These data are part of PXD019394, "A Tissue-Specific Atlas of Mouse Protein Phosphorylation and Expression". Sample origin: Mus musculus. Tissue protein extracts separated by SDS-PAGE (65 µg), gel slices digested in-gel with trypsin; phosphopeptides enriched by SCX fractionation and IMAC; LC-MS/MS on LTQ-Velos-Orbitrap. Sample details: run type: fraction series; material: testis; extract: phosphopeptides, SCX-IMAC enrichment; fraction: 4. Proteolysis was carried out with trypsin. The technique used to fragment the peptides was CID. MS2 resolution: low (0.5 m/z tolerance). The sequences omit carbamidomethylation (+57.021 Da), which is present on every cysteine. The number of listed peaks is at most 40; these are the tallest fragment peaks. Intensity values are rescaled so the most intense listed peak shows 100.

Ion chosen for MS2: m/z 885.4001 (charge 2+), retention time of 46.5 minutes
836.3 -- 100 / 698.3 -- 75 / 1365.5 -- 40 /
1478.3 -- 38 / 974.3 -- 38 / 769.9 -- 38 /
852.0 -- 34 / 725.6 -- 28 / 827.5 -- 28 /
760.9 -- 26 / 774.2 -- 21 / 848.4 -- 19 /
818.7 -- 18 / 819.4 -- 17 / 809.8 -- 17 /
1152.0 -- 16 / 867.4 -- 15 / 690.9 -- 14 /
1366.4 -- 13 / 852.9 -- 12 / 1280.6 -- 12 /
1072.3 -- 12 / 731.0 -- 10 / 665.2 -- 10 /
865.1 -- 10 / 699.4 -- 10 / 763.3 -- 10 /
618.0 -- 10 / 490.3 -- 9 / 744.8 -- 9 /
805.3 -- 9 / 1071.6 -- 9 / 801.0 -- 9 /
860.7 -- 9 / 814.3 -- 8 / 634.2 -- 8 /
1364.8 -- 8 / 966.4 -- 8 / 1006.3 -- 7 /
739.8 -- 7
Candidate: AASFLKDDGS[Phospho]PPVLSAD, probability 0.99
Error: -3.6 ppm
Share of listed intensity explained: 60%
Bonds covered: 8 of 16
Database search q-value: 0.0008
Measured neutral mass: 1768.786 Da
Ions assigned:
836.3 -- 100 prec-H3PO4++ / 698.3 -- 75 y(7)+ / 1365.5 -- 40 b(13)+ /
1478.3 -- 38 b(14)+ / 974.3 -- 38 b(10)-H3PO4+ / 769.9 -- 38 b(16)-H3PO4++ /
852.0 -- 34 none / 725.6 -- 28 none / 827.5 -- 28 none /
760.9 -- 26 none / 774.2 -- 21 none / 848.4 -- 19 b(8)+ /
818.7 -- 18 none / 819.4 -- 17 none / 809.8 -- 17 none /
1152.0 -- 16 none / 867.4 -- 15 none / 690.9 -- 14 b(14)-H3PO4++ /
1366.4 -- 13 b(13)+ 13C / 852.9 -- 12 none / 1280.6 -- 12 y(12)+ /
1072.3 -- 12 b(10)+ / 731.0 -- 10 none / 665.2 -- 10 none /
865.1 -- 10 y(8)+ / 699.4 -- 10 y(7)+ 13C / 763.3 -- 10 none /
618.0 -- 10 b(6)+ / 490.3 -- 9 b(5)+ / 744.8 -- 9 none /
805.3 -- 9 none / 1071.6 -- 9 b(11)-H3PO4+ / 801.0 -- 9 y(16)-H3PO4++ /
860.7 -- 9 none / 814.3 -- 8 y(15)++ / 634.2 -- 8 b(13)-H3PO4++ or b(12)++ /
1364.8 -- 8 none / 966.4 -- 8 none / 1006.3 -- 7 none /
739.8 -- 7 b(14)++